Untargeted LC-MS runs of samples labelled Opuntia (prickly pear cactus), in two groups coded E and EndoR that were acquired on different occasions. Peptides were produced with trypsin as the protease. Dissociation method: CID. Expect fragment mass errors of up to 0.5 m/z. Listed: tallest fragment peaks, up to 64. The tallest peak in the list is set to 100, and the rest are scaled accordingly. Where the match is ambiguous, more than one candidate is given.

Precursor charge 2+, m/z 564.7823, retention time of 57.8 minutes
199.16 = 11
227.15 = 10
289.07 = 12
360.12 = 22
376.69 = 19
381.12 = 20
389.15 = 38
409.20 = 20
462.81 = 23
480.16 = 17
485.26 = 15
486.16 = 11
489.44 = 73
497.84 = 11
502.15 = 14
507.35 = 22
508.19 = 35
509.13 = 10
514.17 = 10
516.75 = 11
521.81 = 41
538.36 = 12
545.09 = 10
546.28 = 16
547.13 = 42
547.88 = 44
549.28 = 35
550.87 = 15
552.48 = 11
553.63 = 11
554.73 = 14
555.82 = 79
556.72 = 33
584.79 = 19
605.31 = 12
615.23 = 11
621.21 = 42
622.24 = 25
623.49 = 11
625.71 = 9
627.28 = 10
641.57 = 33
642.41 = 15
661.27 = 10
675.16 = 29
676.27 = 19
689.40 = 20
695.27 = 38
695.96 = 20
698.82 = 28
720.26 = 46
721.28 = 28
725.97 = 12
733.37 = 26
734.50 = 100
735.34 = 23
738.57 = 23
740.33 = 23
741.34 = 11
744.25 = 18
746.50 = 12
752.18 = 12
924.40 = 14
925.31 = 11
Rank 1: GFGFVNFANR (0.99)
Modifications: none
Formula: C53H73N15O13
Monoisotopic mass: 1127.5512 Da
Mass error: -1.0 ppm
Explained intensity: 24%
Bond coverage: 5 of 9
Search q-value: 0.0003
Residues the ladder does not order: G1-F2, G3-F4, N6-F7, N9-R10
Assignments:
| m/z | ion |
|---|---|
| 289.07 | y2 +NR |
| 360.12 | y3 +A |
| 621.21 | y5 +NF |
| 720.26 | y6 +V |
| 924.40 | y8 +GF |
| 462.81 | y8 2+ |
| 409.20 | b4 |
| 508.19 | b5 +V |
| 381.12 | a4 |
| 555.82 | prec-H2O 2+ |
| 509.13 | b5 M+1 |
| 721.28 | y6 M+1 |